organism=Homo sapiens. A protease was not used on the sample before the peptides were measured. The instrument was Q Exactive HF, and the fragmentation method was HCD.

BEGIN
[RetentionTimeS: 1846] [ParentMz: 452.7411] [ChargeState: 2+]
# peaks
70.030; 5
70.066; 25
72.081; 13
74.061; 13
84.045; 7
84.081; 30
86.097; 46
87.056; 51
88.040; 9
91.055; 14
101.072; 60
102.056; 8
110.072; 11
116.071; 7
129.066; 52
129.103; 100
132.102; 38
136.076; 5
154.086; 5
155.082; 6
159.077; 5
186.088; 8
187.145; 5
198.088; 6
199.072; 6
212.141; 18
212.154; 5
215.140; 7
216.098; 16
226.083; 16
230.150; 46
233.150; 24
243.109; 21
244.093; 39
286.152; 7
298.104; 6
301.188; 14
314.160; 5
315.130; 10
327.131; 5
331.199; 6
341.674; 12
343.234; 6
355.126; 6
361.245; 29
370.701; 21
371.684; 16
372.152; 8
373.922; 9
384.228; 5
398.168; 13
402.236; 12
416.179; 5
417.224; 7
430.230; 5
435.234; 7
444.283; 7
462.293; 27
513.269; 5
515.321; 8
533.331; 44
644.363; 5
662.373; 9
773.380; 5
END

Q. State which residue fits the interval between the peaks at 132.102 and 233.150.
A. The residue mass of threonine (T) is 101.048, which matches the gap of 101.048.

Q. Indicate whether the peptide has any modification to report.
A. No, there is none to report.

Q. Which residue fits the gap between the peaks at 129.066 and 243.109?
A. Difference 114.043, in line with asparagine (N) (residue mass 114.043).

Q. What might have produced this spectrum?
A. GANEATKTL
Certainty: very high

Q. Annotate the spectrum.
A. 101.072: a2, 129.066: b2, 87.056: imm. N, 86.097: imm. L/I, 533.331: y5, 132.102: y1, 84.081: imm. K-NH3, 361.245: y3, 462.293: y4, 233.150: y2, 243.109: b3, 226.083: b3-NH3, 301.188: ATK internal, 74.061: imm. T, 402.236: ATKT internal, 315.130: ANE internal, 662.373: y6, 372.152: b4, 515.321: y5-H2O, 102.056: imm. E, 444.283: y4-H2O, 215.140: y2-H2O, 84.045: imm. E-H2O, 331.199: TKT internal, 355.126: b4-NH3, 343.234: y3-H2O, 416.179: NEAT internal, 644.363: y6-H2O, 430.230: EATK internal, 773.380: b8

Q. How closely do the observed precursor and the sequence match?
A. The calculated m/z is 452.7404, so the error is +1.6 ppm.